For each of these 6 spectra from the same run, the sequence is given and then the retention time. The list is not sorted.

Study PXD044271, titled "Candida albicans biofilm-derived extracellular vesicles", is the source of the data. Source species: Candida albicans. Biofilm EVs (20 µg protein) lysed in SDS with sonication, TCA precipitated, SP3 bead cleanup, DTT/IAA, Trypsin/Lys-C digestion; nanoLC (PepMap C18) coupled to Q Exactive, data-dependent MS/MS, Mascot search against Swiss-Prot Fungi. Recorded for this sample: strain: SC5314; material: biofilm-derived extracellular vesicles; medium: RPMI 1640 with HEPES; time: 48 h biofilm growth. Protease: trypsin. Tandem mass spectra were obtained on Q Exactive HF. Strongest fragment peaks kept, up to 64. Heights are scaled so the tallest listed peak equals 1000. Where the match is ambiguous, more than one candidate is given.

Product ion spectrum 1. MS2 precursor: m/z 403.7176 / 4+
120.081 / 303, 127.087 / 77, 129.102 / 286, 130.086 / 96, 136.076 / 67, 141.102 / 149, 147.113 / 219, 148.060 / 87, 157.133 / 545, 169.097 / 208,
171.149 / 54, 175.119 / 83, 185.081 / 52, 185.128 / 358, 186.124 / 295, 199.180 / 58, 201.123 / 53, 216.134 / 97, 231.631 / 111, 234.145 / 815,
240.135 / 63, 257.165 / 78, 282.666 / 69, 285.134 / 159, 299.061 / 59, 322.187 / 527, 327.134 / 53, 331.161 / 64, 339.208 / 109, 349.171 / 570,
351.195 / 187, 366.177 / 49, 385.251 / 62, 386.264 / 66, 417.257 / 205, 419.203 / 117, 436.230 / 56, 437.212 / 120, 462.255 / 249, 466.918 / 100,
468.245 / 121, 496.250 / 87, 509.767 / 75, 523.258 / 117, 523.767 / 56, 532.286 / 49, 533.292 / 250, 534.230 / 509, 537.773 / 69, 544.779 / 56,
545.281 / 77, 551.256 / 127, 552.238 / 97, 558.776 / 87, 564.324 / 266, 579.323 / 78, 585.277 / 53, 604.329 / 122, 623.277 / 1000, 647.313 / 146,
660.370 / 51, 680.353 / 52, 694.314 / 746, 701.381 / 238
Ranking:
1. NVFHDGKLPAAIDSK (99%)
Fragment ions:
120.081 / 303 = imm(F), 127.087 / 77 = n/a, 129.102 / 286 = y1-H2O, 130.086 / 96 = y1-NH3, 136.076 / 67 = n/a, 141.102 / 149 = n/a, 147.113 / 219 = y1, 148.060 / 87 = n/a, 157.133 / 545 = n/a, 169.097 / 208 = n/a,
171.149 / 54 = n/a, 175.119 / 83 = n/a, 185.081 / 52 = n/a, 185.128 / 358 = n/a, 186.124 / 295 = a2, 199.180 / 58 = n/a, 201.123 / 53 = n/a, 216.134 / 97 = y2-H2O, 231.631 / 111 = y4++, 234.145 / 815 = y2,
240.135 / 63 = internal-PAA, 257.165 / 78 = n/a, 282.666 / 69 = n/a, 285.134 / 159 = n/a, 299.061 / 59 = n/a, 322.187 / 527 = n/a, 327.134 / 53 = b6-NH3++, 331.161 / 64 = y3-H2O, 339.208 / 109 = n/a, 349.171 / 570 = y3,
351.195 / 187 = y7++, 366.177 / 49 = n/a, 385.251 / 62 = n/a, 386.264 / 66 = n/a, 417.257 / 205 = n/a, 419.203 / 117 = n/a, 436.230 / 56 = n/a, 437.212 / 120 = n/a, 462.255 / 249 = y4, 466.918 / 100 = y13+++,
468.245 / 121 = internal-PAAID, 496.250 / 87 = b9-NH3++, 509.767 / 75 = n/a, 523.258 / 117 = n/a, 523.767 / 56 = n/a, 532.286 / 49 = n/a, 533.292 / 250 = y5, 534.230 / 509 = n/a, 537.773 / 69 = n/a, 544.779 / 56 = n/a,
545.281 / 77 = n/a, 551.256 / 127 = n/a, 552.238 / 97 = n/a, 558.776 / 87 = n/a, 564.324 / 266 = n/a, 579.323 / 78 = n/a, 585.277 / 53 = n/a, 604.329 / 122 = y6, 623.277 / 1000 = n/a, 647.313 / 146 = n/a,
660.370 / 51 = n/a, 680.353 / 52 = n/a, 694.314 / 746 = n/a, 701.381 / 238 = y7
Looks chimeric with: RFDDLFNRK [z=3] - y3 417.26, b3 419.20, b4 534.23, y4 564.32, b5 647.31
tR = 41.2 min

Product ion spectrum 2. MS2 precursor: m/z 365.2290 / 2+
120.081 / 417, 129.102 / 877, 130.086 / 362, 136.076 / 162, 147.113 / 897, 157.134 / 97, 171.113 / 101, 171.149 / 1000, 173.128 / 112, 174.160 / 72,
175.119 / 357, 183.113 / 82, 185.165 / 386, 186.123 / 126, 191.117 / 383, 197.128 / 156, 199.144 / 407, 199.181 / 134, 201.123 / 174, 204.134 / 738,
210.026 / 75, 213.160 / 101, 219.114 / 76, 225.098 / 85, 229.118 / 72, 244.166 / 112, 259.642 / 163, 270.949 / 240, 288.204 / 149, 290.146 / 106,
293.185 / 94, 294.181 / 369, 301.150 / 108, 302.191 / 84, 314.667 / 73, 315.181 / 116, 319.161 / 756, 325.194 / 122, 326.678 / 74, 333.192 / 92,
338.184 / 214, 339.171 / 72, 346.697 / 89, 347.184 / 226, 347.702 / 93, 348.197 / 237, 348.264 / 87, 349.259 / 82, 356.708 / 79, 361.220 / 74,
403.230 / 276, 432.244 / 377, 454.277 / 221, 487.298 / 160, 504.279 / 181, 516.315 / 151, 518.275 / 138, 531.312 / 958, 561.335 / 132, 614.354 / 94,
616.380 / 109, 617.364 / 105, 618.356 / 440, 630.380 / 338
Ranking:
1. VVVIDGK (99%)
Fragment ions:
120.081 / 417 = n/a, 129.102 / 877 = y1-H2O, 130.086 / 362 = y1-NH3, 136.076 / 162 = n/a, 147.113 / 897 = y1, 157.134 / 97 = n/a, 171.113 / 101 = n/a, 171.149 / 1000 = a2, 173.128 / 112 = n/a, 174.160 / 72 = n/a,
175.119 / 357 = n/a, 183.113 / 82 = n/a, 185.165 / 386 = n/a, 186.123 / 126 = y2-H2O, 191.117 / 383 = n/a, 197.128 / 156 = n/a, 199.144 / 407 = b2, 199.181 / 134 = n/a, 201.123 / 174 = n/a, 204.134 / 738 = y2,
210.026 / 75 = n/a, 213.160 / 101 = n/a, 219.114 / 76 = n/a, 225.098 / 85 = n/a, 229.118 / 72 = n/a, 244.166 / 112 = n/a, 259.642 / 163 = n/a, 270.949 / 240 = n/a, 288.204 / 149 = n/a, 290.146 / 106 = n/a,
293.185 / 94 = n/a, 294.181 / 369 = n/a, 301.150 / 108 = y3-H2O, 302.191 / 84 = n/a, 314.667 / 73 = n/a, 315.181 / 116 = n/a, 319.161 / 756 = y3, 325.194 / 122 = n/a, 326.678 / 74 = n/a, 333.192 / 92 = n/a,
338.184 / 214 = n/a, 339.171 / 72 = n/a, 346.697 / 89 = n/a, 347.184 / 226 = n/a, 347.702 / 93 = n/a, 348.197 / 237 = n/a, 348.264 / 87 = n/a, 349.259 / 82 = n/a, 356.708 / 79 = n/a, 361.220 / 74 = n/a,
403.230 / 276 = n/a, 432.244 / 377 = y4, 454.277 / 221 = n/a, 487.298 / 160 = n/a, 504.279 / 181 = n/a, 516.315 / 151 = n/a, 518.275 / 138 = n/a, 531.312 / 958 = y5, 561.335 / 132 = n/a, 614.354 / 94 = n/a,
616.380 / 109 = n/a, 617.364 / 105 = n/a, 618.356 / 440 = n/a, 630.380 / 338 = y6
tR = 36.0 min

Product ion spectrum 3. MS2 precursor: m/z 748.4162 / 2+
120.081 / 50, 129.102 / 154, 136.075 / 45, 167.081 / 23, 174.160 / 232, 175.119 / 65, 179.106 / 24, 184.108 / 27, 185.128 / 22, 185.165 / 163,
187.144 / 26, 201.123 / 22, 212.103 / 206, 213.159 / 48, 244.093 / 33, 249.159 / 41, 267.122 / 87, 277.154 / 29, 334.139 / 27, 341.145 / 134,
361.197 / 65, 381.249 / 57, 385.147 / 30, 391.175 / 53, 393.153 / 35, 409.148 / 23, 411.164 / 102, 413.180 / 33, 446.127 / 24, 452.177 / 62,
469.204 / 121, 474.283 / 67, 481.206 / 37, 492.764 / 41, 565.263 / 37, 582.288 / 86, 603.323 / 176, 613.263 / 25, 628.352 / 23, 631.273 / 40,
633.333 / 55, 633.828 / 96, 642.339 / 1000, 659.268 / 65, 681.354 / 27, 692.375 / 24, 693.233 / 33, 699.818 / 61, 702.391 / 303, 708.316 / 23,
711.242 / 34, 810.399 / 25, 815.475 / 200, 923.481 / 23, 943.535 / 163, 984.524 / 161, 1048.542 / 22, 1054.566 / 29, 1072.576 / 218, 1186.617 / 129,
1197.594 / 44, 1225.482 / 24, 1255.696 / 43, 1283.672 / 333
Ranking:
1. LVPNEQIVELWR (99%)
Fragment ions:
120.081 / 50 = n/a, 129.102 / 154 = n/a, 136.075 / 45 = n/a, 167.081 / 23 = n/a, 174.160 / 232 = n/a, 175.119 / 65 = y1, 179.106 / 24 = n/a, 184.108 / 27 = internal-PN-CO, 185.128 / 22 = n/a, 185.165 / 163 = a2,
187.144 / 26 = n/a, 201.123 / 22 = n/a, 212.103 / 206 = internal-PN, 213.159 / 48 = b2, 244.093 / 33 = internal-NE, 249.159 / 41 = n/a, 267.122 / 87 = n/a, 277.154 / 29 = n/a, 334.139 / 27 = n/a, 341.145 / 134 = internal-PNE,
361.197 / 65 = y2, 381.249 / 57 = n/a, 385.147 / 30 = n/a, 391.175 / 53 = n/a, 393.153 / 35 = n/a, 409.148 / 23 = n/a, 411.164 / 102 = n/a, 413.180 / 33 = n/a, 446.127 / 24 = n/a, 452.177 / 62 = n/a,
469.204 / 121 = internal-PNEQ, 474.283 / 67 = y3, 481.206 / 37 = n/a, 492.764 / 41 = n/a, 565.263 / 37 = n/a, 582.288 / 86 = internal-PNEQI, 603.323 / 176 = y4, 613.263 / 25 = n/a, 628.352 / 23 = n/a, 631.273 / 40 = n/a,
633.333 / 55 = y10-H2O++, 633.828 / 96 = y10-NH3++, 642.339 / 1000 = y10++, 659.268 / 65 = n/a, 681.354 / 27 = b6, 692.375 / 24 = n/a, 693.233 / 33 = n/a, 699.818 / 61 = n/a, 702.391 / 303 = y5, 708.316 / 23 = n/a,
711.242 / 34 = n/a, 810.399 / 25 = n/a, 815.475 / 200 = y6, 923.481 / 23 = n/a, 943.535 / 163 = y7, 984.524 / 161 = n/a, 1048.542 / 22 = n/a, 1054.566 / 29 = y8-H2O, 1072.576 / 218 = y8, 1186.617 / 129 = y9,
1197.594 / 44 = n/a, 1225.482 / 24 = n/a, 1255.696 / 43 = n/a, 1283.672 / 333 = y10
tR = 67.4 min

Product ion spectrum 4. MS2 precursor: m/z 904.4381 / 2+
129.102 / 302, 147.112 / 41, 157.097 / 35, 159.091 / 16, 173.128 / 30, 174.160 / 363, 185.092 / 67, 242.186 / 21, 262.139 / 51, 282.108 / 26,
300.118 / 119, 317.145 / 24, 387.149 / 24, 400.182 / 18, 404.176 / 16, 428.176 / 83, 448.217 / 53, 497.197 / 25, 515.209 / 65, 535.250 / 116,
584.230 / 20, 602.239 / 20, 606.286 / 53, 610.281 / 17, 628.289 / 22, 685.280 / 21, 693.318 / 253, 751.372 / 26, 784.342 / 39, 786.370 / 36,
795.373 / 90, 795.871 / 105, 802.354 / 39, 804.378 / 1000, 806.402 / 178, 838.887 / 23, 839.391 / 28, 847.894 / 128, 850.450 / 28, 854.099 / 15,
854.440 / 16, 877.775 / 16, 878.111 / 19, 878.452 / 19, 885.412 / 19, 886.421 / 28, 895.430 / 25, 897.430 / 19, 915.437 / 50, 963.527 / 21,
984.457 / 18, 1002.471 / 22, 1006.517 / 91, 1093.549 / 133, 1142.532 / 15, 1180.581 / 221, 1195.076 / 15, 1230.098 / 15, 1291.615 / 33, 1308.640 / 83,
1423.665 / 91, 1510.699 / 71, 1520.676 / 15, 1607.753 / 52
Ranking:
1. ISPSDQSSTVISASWDK (99%)
Fragment ions:
129.102 / 302 = y1-H2O, 147.112 / 41 = y1, 157.097 / 35 = internal-SP-CO, 159.091 / 16 = imm(W), 173.128 / 30 = a2, 174.160 / 363 = n/a, 185.092 / 67 = internal-SP, 242.186 / 21 = n/a, 262.139 / 51 = y2, 282.108 / 26 = internal-PSD-H2O,
300.118 / 119 = internal-PSD, 317.145 / 24 = n/a, 387.149 / 24 = internal-SPSD, 400.182 / 18 = n/a, 404.176 / 16 = internal-QSST, 428.176 / 83 = internal-PSDQ, 448.217 / 53 = y3, 497.197 / 25 = n/a, 515.209 / 65 = internal-PSDQS, 535.250 / 116 = y4,
584.230 / 20 = n/a, 602.239 / 20 = internal-PSDQSS, 606.286 / 53 = y5, 610.281 / 17 = b6-H2O, 628.289 / 22 = b6, 685.280 / 21 = n/a, 693.318 / 253 = y6, 751.372 / 26 = n/a, 784.342 / 39 = b8-H2O, 786.370 / 36 = n/a,
795.373 / 90 = y15-H2O++, 795.871 / 105 = y15-NH3++, 802.354 / 39 = b8, 804.378 / 1000 = y15++, 806.402 / 178 = y7, 838.887 / 23 = y16-H2O++, 839.391 / 28 = y16-H2O++ 13C, 847.894 / 128 = y16++, 850.450 / 28 = n/a, 854.099 / 15 = n/a,
854.440 / 16 = n/a, 877.775 / 16 = n/a, 878.111 / 19 = n/a, 878.452 / 19 = n/a, 885.412 / 19 = n/a, 886.421 / 28 = n/a, 895.430 / 25 = parent-H2O++, 897.430 / 19 = n/a, 915.437 / 50 = n/a, 963.527 / 21 = n/a,
984.457 / 18 = b10-H2O, 1002.471 / 22 = b10, 1006.517 / 91 = y9, 1093.549 / 133 = y10, 1142.532 / 15 = n/a, 1180.581 / 221 = y11, 1195.076 / 15 = n/a, 1230.098 / 15 = n/a, 1291.615 / 33 = y12-NH3, 1308.640 / 83 = y12,
1423.665 / 91 = y13, 1510.699 / 71 = y14, 1520.676 / 15 = n/a, 1607.753 / 52 = y15
tR = 54.8 min

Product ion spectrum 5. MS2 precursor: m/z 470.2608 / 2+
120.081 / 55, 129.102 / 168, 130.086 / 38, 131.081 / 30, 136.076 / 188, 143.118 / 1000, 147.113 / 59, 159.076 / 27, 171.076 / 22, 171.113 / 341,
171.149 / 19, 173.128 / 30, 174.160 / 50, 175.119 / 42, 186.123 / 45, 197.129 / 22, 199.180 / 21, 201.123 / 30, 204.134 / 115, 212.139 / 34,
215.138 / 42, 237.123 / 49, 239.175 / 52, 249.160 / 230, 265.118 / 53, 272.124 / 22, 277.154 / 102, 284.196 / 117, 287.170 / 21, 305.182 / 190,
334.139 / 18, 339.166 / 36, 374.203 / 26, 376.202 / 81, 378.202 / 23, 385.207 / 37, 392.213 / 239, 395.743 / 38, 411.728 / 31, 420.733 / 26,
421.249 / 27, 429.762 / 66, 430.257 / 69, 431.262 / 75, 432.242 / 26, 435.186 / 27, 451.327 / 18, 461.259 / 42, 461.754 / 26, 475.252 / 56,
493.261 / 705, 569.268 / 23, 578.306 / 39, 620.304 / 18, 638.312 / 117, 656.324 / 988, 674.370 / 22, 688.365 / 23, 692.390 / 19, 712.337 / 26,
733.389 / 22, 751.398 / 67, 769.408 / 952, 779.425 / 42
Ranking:
1. GILYTSTGK (99%)
Fragment ions:
120.081 / 55 = n/a, 129.102 / 168 = y1-H2O, 130.086 / 38 = y1-NH3, 131.081 / 30 = internal-TG-CO, 136.076 / 188 = imm(Y), 143.118 / 1000 = a2, 147.113 / 59 = y1, 159.076 / 27 = internal-TG, 171.076 / 22 = n/a, 171.113 / 341 = b2,
171.149 / 19 = n/a, 173.128 / 30 = n/a, 174.160 / 50 = n/a, 175.119 / 42 = n/a, 186.123 / 45 = y2-H2O, 197.129 / 22 = n/a, 199.180 / 21 = n/a, 201.123 / 30 = n/a, 204.134 / 115 = y2, 212.139 / 34 = n/a,
215.138 / 42 = n/a, 237.123 / 49 = internal-YT-CO, 239.175 / 52 = n/a, 249.160 / 230 = internal-LY-CO, 265.118 / 53 = internal-YT, 272.124 / 22 = n/a, 277.154 / 102 = internal-LY, 284.196 / 117 = b3, 287.170 / 21 = y3-H2O, 305.182 / 190 = y3,
334.139 / 18 = n/a, 339.166 / 36 = n/a, 374.203 / 26 = y4-H2O, 376.202 / 81 = y7-H2O++, 378.202 / 23 = internal-LYT, 385.207 / 37 = y7++, 392.213 / 239 = y4, 395.743 / 38 = n/a, 411.728 / 31 = n/a, 420.733 / 26 = n/a,
421.249 / 27 = n/a, 429.762 / 66 = n/a, 430.257 / 69 = n/a, 431.262 / 75 = n/a, 432.242 / 26 = n/a, 435.186 / 27 = n/a, 451.327 / 18 = n/a, 461.259 / 42 = parent-H2O++, 461.754 / 26 = n/a, 475.252 / 56 = y5-H2O,
493.261 / 705 = y5, 569.268 / 23 = n/a, 578.306 / 39 = n/a, 620.304 / 18 = n/a, 638.312 / 117 = y6-H2O, 656.324 / 988 = y6, 674.370 / 22 = n/a, 688.365 / 23 = n/a, 692.390 / 19 = n/a, 712.337 / 26 = n/a,
733.389 / 22 = n/a, 751.398 / 67 = y7-H2O, 769.408 / 952 = y7, 779.425 / 42 = n/a
tR = 38.7 min

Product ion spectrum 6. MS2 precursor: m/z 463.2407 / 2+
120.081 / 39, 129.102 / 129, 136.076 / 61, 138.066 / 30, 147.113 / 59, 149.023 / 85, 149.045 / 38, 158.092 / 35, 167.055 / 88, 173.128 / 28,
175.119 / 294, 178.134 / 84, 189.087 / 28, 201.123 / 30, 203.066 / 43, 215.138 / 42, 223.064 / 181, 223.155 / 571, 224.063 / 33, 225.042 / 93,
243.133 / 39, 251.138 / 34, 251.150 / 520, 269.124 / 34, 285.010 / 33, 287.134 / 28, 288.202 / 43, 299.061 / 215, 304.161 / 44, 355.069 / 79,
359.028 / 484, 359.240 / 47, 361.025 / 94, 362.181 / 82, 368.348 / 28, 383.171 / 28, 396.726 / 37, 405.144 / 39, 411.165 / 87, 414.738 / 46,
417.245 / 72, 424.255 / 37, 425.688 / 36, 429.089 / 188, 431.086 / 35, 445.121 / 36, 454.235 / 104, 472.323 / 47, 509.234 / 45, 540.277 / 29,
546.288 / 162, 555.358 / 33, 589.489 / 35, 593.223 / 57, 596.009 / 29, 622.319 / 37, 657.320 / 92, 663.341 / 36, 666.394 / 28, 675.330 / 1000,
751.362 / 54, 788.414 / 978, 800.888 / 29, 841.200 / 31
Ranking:
1. HLEELER (99%)
Fragment ions:
120.081 / 39 = n/a, 129.102 / 129 = n/a, 136.076 / 61 = n/a, 138.066 / 30 = n/a, 147.113 / 59 = n/a, 149.023 / 85 = n/a, 149.045 / 38 = n/a, 158.092 / 35 = y1-NH3, 167.055 / 88 = n/a, 173.128 / 28 = n/a,
175.119 / 294 = y1, 178.134 / 84 = n/a, 189.087 / 28 = n/a, 201.123 / 30 = n/a, 203.066 / 43 = n/a, 215.138 / 42 = internal-LE-CO, 223.064 / 181 = n/a, 223.155 / 571 = a2, 224.063 / 33 = n/a, 225.042 / 93 = n/a,
243.133 / 39 = internal-LE, 251.138 / 34 = n/a, 251.150 / 520 = b2, 269.124 / 34 = n/a, 285.010 / 33 = n/a, 287.134 / 28 = y2-NH3, 288.202 / 43 = n/a, 299.061 / 215 = n/a, 304.161 / 44 = y2, 355.069 / 79 = n/a,
359.028 / 484 = n/a, 359.240 / 47 = n/a, 361.025 / 94 = n/a, 362.181 / 82 = b3-H2O, 368.348 / 28 = n/a, 383.171 / 28 = n/a, 396.726 / 37 = n/a, 405.144 / 39 = n/a, 411.165 / 87 = n/a, 414.738 / 46 = n/a,
417.245 / 72 = y3, 424.255 / 37 = n/a, 425.688 / 36 = n/a, 429.089 / 188 = n/a, 431.086 / 35 = n/a, 445.121 / 36 = n/a, 454.235 / 104 = parent-H2O++, 472.323 / 47 = n/a, 509.234 / 45 = b4, 540.277 / 29 = n/a,
546.288 / 162 = y4, 555.358 / 33 = n/a, 589.489 / 35 = n/a, 593.223 / 57 = n/a, 596.009 / 29 = n/a, 622.319 / 37 = b5, 657.320 / 92 = y5-H2O, 663.341 / 36 = n/a, 666.394 / 28 = n/a, 675.330 / 1000 = y5,
751.362 / 54 = b6, 788.414 / 978 = y6, 800.888 / 29 = n/a, 841.200 / 31 = n/a
tR = 30.4 min